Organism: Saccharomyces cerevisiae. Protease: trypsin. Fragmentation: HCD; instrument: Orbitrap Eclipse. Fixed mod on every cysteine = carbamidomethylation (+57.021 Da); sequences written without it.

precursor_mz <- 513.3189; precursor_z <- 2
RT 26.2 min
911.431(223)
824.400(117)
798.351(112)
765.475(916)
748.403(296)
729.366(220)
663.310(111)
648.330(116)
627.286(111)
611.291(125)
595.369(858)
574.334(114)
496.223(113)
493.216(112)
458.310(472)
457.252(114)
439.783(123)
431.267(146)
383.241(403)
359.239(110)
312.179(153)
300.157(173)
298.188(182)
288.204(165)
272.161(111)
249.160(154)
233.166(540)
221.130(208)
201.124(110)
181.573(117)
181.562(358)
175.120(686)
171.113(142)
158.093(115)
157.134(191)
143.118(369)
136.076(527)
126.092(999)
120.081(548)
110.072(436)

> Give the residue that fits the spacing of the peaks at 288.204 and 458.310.
Gap: 170.106 | Match: lysine (K) with acetylation | Residue mass: 170.106

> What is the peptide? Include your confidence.
#1 FIK(ac)HK(ac)LR: 0.90

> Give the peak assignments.
ion	m/z
immonium H	110.072
immonium F	120.081
immonium K(ac)-NH3	126.092
immonium K(ac)	143.118
y1-NH3	158.093
y1	175.120
a2	233.166
y2	288.204
y4++	298.188
y5++	383.241
b3	431.267
y6++	439.783
y3	458.310
y4	595.369
y5	765.475